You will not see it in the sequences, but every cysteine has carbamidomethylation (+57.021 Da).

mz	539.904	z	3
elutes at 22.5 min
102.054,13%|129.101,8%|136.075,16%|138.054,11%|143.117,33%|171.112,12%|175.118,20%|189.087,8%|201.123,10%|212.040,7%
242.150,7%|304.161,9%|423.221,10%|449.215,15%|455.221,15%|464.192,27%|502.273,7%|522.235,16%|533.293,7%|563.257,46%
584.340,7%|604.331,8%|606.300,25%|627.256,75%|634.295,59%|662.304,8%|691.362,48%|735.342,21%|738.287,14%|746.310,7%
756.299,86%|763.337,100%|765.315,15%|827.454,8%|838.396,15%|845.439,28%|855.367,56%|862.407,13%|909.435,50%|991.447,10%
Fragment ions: y1+ 175.118, y2+ 304.161, y3+ 464.192, y4+ 627.256, y5+ 756.299, y6+ 855.367, b3+ 449.215, b4+ 563.257, b5+ 634.295, b6+ 763.337, b7+ 862.407, b8+ 991.447, y5-H2O+ 738.287, b6-NH3+ 746.310, a5+ 606.300, a6+ 735.342, imm. E 102.054, imm. Y 136.075
Candidates, best first:
* RYENAEVEYCER | 99%
Mods: only the fixed ones; Formula: C67H100N20O25S; Cleavages seen: 9 of 11; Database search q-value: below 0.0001; Protein: Inactive ATP-dependent zinc metalloprotease FTSHI 1 (KIW84_070709, A0A9D4VH19); Taxon: Pisum sativum; Measured neutral mass: 1616.690 Da

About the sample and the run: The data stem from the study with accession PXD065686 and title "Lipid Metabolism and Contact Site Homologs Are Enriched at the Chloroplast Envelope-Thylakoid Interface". Sample origin: Lathyrus oleraceus. Conditions of this sample: material: chloroplast membrane fraction; extract: sucrose gradient membrane fraction, in-gel tryptic digest. Digested with trypsin. The instrument used was Orbitrap Eclipse.